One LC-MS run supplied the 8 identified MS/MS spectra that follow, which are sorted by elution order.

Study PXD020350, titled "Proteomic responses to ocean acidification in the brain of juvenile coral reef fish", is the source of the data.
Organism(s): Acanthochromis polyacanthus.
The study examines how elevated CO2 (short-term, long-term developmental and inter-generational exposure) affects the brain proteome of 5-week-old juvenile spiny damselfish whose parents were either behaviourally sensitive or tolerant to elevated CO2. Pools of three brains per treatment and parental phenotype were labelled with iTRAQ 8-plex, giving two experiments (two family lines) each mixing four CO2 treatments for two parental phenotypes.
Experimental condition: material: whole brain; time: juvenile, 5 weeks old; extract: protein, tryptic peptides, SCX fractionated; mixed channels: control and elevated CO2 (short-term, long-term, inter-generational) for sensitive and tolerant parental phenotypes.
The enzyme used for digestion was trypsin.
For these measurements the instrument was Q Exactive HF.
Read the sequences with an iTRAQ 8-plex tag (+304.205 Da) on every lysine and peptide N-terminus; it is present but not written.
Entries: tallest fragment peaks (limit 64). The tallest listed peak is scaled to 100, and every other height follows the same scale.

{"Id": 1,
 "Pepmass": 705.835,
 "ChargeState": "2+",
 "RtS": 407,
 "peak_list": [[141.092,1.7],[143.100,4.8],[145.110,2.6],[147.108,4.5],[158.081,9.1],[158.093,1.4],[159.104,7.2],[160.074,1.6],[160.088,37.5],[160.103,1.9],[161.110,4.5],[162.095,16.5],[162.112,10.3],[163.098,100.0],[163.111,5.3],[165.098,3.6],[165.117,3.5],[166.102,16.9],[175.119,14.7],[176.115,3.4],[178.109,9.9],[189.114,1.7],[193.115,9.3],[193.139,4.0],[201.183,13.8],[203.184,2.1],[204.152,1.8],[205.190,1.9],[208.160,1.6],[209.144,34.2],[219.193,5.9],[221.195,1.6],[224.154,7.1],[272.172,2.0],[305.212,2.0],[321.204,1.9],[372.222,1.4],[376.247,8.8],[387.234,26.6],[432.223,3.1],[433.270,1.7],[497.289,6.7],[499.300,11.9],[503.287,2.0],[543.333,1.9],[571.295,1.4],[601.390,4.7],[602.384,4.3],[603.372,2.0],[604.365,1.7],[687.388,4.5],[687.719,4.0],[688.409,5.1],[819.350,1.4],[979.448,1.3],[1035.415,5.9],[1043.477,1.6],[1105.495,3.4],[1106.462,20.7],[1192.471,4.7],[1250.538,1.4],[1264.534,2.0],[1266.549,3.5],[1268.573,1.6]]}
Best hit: ASEEEEQER [90%]
Intensity explained: 8% | Order not shown by the fragments: S2-E3, Q7-E8
Identified fragments: y1-NH3 (158.093), y1 (175.119), whole tag (305.212), b1 (376.247), y3 (432.223), y6 (819.350), b6 (979.448), y8 (1035.415)

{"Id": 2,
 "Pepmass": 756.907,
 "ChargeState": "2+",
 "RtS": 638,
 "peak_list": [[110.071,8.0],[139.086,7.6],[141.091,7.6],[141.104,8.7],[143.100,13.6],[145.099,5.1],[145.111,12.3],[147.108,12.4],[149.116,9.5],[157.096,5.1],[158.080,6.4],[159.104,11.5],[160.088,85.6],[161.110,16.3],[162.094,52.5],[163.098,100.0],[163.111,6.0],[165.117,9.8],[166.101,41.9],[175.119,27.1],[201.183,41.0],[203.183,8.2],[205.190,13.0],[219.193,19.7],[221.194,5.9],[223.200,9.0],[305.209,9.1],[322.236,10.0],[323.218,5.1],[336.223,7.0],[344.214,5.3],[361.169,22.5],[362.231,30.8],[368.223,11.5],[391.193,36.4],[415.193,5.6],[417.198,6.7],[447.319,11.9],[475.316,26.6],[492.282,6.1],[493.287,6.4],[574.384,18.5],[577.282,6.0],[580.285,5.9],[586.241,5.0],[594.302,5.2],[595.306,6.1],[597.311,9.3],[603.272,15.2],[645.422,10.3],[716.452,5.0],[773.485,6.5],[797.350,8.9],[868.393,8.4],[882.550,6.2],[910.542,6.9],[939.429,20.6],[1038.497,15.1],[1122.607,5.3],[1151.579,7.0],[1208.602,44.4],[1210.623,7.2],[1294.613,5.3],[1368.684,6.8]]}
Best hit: GLVAAGHPDSER [99%]
Intensity explained: 29% | Species: Acanthochromis polyacanthus | Order not shown by the fragments: P8-D9, S10-E11
Identified fragments: H immonium (110.071), y1 (175.119), b1 (362.231), y3 (391.193), a2 (447.319), b2 (475.316), b3 (574.384), y5-NH3 (586.241), y5 (603.272), b4 (645.422), b5 (716.452), b6 (773.485), y7 (797.350), y8 (868.393), a7 (882.550), b7 (910.542), y9 (939.429), y10 (1038.497), b9 (1122.607), y11 (1151.579)

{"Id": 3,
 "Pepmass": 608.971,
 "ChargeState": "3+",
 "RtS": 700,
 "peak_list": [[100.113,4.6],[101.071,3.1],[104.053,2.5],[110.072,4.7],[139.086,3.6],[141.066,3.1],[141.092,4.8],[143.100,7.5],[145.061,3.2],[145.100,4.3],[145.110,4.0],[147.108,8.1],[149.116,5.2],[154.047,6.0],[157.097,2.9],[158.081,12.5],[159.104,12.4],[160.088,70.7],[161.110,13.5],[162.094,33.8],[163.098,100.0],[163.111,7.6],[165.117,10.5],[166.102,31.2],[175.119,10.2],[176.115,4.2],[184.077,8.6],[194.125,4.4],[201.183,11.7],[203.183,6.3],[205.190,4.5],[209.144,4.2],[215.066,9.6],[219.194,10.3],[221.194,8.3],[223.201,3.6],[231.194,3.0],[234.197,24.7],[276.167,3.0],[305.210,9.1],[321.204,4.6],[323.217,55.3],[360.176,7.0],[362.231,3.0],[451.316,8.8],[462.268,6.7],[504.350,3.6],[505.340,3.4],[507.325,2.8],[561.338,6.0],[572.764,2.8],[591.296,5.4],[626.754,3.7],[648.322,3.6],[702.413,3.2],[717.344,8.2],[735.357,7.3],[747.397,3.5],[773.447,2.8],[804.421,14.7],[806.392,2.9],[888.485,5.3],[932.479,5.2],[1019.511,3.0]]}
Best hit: GGGDGSASGAGGEVSTVR [90%]
Intensity explained: 13% | Species: Acanthochromis polyacanthus | Order not shown by the fragments: G2-D4, G9-A10, G12-E13, S15-V17
Identified fragments: y1 (175.119), whole tag (305.210), b1 (362.231), y4 (462.268), y5 (561.338), b4 (591.296), b5 (648.322), b6-H2O (717.344), b6 (735.357), y7 (747.397), y8 (804.421), b7 (806.392), y10 (932.479), y11 (1019.511)

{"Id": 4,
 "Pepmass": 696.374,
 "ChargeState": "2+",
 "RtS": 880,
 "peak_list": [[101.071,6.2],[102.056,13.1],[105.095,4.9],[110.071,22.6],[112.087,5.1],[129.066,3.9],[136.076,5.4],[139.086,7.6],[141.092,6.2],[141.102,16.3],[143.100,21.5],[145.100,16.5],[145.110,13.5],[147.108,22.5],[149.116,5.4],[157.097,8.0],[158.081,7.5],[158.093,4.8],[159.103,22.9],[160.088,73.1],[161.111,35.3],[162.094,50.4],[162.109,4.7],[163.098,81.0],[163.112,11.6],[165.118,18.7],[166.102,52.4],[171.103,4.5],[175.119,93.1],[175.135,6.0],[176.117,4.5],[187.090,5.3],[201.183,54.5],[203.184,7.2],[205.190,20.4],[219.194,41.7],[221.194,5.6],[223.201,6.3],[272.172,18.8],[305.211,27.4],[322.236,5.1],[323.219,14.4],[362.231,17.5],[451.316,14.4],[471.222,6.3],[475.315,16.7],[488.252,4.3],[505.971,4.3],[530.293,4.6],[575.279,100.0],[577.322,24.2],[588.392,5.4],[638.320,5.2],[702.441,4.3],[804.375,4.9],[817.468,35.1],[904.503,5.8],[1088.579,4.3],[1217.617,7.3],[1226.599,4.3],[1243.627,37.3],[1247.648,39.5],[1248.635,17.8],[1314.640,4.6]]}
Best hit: GIINDSPTDR [99%]
Intensity explained: 27% | Order not shown by the fragments: P7-D9
Identified fragments: R-NH3 immonium (112.087), y1-NH3 (158.093), y1 (175.119), whole tag (305.211), b1 (362.231), y4-NH3 (471.222), b2 (475.315), y4 (488.252), y5 (575.279), b3 (588.392), b4 (702.441), b5 (817.468), b6 (904.503), b9 (1217.617)

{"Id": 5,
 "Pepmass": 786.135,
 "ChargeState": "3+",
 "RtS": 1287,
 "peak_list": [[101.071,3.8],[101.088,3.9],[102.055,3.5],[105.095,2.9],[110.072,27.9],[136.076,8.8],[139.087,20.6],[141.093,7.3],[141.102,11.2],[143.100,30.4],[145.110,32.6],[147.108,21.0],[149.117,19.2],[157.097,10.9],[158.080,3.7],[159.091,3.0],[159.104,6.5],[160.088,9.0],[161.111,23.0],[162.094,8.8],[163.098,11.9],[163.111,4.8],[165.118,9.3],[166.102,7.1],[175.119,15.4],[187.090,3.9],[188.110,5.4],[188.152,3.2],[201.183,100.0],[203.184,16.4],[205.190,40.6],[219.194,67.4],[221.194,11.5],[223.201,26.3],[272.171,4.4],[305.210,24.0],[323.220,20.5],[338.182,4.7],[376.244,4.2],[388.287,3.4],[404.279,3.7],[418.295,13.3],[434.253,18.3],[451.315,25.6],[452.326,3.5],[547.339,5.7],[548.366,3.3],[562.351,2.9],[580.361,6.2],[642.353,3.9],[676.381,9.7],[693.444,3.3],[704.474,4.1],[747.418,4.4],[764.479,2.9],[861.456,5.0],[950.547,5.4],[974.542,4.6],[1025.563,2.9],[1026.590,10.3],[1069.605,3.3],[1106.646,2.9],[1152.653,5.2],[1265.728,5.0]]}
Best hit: ELEAGGLKGEALEK [90%]
Intensity explained: 15% | Order not shown by the fragments: G9-E10
Identified fragments: E immonium (102.055), whole tag (305.210), b1 (434.253), y1 (451.315), b2 (547.339), y2-H2O (562.351), y2 (580.361), b3 (676.381), y3 (693.444), b4 (747.418), y4 (764.479), b6 (861.456), y6 (950.547), b7 (974.542)

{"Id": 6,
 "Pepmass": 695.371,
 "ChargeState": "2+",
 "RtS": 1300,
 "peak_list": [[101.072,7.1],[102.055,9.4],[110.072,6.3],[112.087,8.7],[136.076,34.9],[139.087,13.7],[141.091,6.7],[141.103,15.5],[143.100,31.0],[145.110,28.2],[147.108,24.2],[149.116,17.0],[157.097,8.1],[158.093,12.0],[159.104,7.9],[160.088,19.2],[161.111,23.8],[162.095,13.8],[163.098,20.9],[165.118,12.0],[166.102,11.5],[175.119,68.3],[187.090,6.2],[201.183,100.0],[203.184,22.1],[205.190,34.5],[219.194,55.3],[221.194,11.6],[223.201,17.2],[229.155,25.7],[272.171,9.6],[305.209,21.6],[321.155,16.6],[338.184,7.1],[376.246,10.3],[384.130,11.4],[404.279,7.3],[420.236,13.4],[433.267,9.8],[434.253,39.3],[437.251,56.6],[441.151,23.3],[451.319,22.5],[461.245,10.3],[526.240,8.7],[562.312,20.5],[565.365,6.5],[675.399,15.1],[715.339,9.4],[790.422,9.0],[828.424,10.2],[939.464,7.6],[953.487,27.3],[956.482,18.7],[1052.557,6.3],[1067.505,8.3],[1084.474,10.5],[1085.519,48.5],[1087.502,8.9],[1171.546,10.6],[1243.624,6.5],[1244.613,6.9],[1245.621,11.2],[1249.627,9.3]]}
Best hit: EQIYDVYR [99%]
Intensity explained: 31% | Order not shown by the fragments: Y4-D5
Identified fragments: Q immonium (101.072), E immonium (102.055), R-NH3 immonium (112.087), Y immonium (136.076), y1-NH3 (158.093), y1 (175.119), y2-NH3 (321.155), y2 (338.184), b1 (434.253), y3 (437.251), b2 (562.312), b3 (675.399), y5 (715.339), y6 (828.424), y7-NH3 (939.464), b5 (953.487), y7 (956.482), b6 (1052.557)

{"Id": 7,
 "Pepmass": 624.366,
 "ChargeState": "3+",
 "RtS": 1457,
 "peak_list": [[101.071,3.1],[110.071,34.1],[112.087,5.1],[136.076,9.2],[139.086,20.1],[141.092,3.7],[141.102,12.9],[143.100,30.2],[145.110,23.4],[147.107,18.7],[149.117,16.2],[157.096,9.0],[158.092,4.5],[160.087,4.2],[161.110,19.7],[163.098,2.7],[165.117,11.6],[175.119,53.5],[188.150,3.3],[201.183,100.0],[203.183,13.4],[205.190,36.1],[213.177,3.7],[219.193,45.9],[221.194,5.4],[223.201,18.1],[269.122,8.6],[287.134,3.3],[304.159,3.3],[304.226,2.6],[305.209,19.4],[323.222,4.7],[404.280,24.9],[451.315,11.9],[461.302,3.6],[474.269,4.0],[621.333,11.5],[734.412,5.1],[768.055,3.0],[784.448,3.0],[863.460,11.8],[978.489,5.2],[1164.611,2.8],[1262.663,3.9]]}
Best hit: VGKDELFGLER [99%]
Intensity explained: 21% | Species: Acanthochromis polyacanthus | Order not shown by the fragments: G8-L9
Identified fragments: R-NH3 immonium (112.087), y1-NH3 (158.092), y1 (175.119), y2-NH3 (287.134), y2 (304.159), b1 (404.280), b2 (461.302), y4 (474.269), y5 (621.333), y6 (734.412), y7 (863.460), y8 (978.489)

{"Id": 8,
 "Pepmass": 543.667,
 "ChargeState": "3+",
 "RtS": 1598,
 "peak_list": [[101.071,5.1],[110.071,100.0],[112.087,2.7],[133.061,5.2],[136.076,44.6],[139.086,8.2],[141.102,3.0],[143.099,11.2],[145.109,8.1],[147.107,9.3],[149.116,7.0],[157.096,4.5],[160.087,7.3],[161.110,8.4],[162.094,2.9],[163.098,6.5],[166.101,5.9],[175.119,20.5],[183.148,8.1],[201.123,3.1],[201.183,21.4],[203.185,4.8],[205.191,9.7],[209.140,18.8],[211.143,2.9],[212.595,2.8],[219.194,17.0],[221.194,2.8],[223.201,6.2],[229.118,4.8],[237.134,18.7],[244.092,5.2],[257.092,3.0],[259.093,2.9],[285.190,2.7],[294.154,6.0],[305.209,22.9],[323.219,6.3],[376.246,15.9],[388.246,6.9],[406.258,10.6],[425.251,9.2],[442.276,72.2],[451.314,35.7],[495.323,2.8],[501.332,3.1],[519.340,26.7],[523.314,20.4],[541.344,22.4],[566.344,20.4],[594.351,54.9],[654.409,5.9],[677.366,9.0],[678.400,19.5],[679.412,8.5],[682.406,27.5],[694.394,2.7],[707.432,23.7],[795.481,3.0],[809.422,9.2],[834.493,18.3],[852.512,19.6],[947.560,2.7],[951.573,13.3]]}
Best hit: TLYIGVHVPLGR [90%]
Intensity explained: 62% | Species: Acanthochromis polyacanthus | Order not shown by the fragments: P9-G11
Identified fragments: H immonium (110.071), R-NH3 immonium (112.087), Y immonium (136.076), int. GV (157.096), y1 (175.119), int. PL-CO (183.148), int. VH-CO (209.140), int. PL (211.143), int. VH (237.134), int. GVH (294.154), whole tag (305.209), b1 (406.258), y4-NH3 (425.251), y4 (442.276), b2-H2O (501.332), b2 (519.340), y5 (541.344), b8++ (594.351), a3 (654.409), y6 (678.400), b3 (682.406), b4 (795.481), y8 (834.493), b5 (852.512), y9 (947.560), b6 (951.573)